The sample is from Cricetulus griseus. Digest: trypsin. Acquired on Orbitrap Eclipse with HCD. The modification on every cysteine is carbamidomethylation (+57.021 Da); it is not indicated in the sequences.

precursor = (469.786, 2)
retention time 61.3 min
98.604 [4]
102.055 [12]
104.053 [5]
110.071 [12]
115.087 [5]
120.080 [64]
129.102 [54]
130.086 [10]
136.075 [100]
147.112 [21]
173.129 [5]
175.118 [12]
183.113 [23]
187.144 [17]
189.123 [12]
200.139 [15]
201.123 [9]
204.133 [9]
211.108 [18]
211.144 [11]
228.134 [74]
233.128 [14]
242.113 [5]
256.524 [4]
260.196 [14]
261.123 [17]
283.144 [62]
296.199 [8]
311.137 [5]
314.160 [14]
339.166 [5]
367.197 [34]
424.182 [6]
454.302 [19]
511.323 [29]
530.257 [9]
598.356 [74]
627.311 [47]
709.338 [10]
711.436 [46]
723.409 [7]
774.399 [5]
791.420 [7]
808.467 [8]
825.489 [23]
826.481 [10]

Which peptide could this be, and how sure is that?
LNISGPPLK
Probability: 99%

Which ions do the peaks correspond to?
129.102 -> y1-H2O | 130.086 -> y1-NH3 | 147.112 -> y1 | 200.139 -> a2 | 211.108 -> b2-NH3 | 228.134 -> b2 | 242.113 -> int(SGP) | 260.196 -> y2 | 339.166 -> int(SGPP) | 454.302 -> y4 | 511.323 -> y5 | 598.356 -> y6 | 711.436 -> y7 | 825.489 -> y8

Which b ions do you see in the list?
b2.

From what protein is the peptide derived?
Cytosol aminopeptidase (Lap3, A0A098KXE1), residues 71 to 79; it is shared, with other genes numbering 1.

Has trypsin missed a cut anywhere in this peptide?
There are none.